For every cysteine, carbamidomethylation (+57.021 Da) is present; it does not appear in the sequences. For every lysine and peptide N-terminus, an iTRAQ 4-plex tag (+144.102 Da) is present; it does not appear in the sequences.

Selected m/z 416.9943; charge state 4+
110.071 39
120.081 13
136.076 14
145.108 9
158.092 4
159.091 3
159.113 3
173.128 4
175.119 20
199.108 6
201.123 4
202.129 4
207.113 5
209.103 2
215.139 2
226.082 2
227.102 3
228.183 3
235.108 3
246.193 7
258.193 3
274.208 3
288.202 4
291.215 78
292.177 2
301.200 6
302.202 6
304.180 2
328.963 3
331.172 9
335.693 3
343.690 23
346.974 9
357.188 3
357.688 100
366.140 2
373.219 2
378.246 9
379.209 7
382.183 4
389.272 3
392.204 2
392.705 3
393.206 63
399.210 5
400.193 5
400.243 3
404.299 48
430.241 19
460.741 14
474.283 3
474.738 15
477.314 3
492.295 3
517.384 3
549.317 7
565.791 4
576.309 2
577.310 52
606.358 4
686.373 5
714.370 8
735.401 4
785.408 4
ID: ADVFHAYLSLLK
Posterior probability: 99%
Other possibilities: none
Modifications: only the fixed ones
Molecular formula: C74[13C]6H125N17[15N]2O19
Precursor error: -3.6 ppm
Explained intensity: 71%
Source protein: Cullin-associated NEDD8-dissociated protein 1 (Cand1, Q6ZQ38)
Neutral mass: 1663.948 Da
Residues whose order the peaks leave open: A1-D2, L8-S9
Labelled peaks: 291.215 (y1 +K), 404.299 (y2 +L), 517.384 (y3 +L), 331.172 (b2 +AD), 430.241 (b3 +V), 577.310 (b4 +F), 714.370 (b5 +H), 357.688 (b5 2+), 785.408 (b6 +A), 393.206 (b6 2+), 474.738 (b7 2+ +Y), 565.791 (b9-H2O 2+), 549.317 (a4), 686.373 (a5), 173.128 (internal LS-CO), 201.123 (internal LS), 207.113 (internal AY-CO), 209.103 (internal HA), 235.108 (internal AY), 110.071 (immonium H), 120.081 (immonium F), 136.076 (immonium Y), 145.108 (whole tag)

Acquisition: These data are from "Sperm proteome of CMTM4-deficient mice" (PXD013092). The sample originates from Mus musculus. Sample details: material: sperm; itraq mix: Cmtm4 knockout and wild type. Proteins were cut into peptides with trypsin. Instrument = Q Exactive.